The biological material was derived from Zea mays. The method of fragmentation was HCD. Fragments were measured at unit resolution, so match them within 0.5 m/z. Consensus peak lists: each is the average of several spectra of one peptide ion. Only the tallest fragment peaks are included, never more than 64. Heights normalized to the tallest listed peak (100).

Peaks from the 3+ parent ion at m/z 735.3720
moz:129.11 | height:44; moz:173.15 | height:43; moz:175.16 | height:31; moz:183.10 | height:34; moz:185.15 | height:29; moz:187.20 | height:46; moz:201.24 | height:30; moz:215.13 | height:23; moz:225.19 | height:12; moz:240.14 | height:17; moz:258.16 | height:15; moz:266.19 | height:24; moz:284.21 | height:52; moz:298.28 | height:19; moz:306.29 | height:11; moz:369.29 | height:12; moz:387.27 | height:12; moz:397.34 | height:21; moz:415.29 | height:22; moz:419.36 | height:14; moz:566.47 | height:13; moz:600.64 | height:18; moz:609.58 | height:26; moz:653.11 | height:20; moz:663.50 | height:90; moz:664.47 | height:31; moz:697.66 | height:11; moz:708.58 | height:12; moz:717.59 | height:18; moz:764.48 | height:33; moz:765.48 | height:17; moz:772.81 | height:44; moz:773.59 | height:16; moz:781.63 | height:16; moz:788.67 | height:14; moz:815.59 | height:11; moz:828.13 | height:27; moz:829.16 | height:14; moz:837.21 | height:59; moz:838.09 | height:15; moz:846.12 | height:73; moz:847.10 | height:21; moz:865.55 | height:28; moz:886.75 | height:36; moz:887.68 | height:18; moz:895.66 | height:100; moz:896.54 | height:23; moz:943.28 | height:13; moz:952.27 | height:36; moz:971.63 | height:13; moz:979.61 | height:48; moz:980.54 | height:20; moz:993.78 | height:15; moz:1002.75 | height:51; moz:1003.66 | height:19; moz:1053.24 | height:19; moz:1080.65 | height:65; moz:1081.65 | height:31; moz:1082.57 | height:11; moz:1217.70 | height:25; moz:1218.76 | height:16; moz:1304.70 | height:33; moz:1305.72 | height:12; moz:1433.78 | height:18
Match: VTTLVEQESHTNTTPFLMR
Certainty: 99%
Chemical formula: C95H154N26O32S | Explained intensity: 60% | Residues whose order the peaks leave open: none
Fragment annotation: 173.15 [a2]; 175.16 [y1]; 201.24 [b2]; 306.29 [y2]; 397.34 [b4-H2O]; 415.29 [b4]; 419.36 [y3]; 566.47 [y4]; 609.58 [y10^2]; 653.11 [y11^2]; 663.50 [y5]; 664.47 [y5 13C]; 708.58 [y12-H2O^2]; 717.59 [y12^2]; 764.48 [y6]; 765.48 [y6 13C]; 781.63 [y13^2]; 846.12 [y14^2]; 865.55 [y7]; 895.66 [y15^2]; 943.28 [y16-H2O^2]; 952.27 [y16^2]; 979.61 [y8]; 980.54 [y8 13C]; 993.78 [y17-H2O^2]; 1002.75 [y17^2]; 1053.24 [y18^2]; 1080.65 [y9]; 1081.65 [y9 13C]; 1217.70 [y10]; 1218.76 [y10 13C]; 1304.70 [y11]; 1305.72 [y11 13C]; 1433.78 [y12]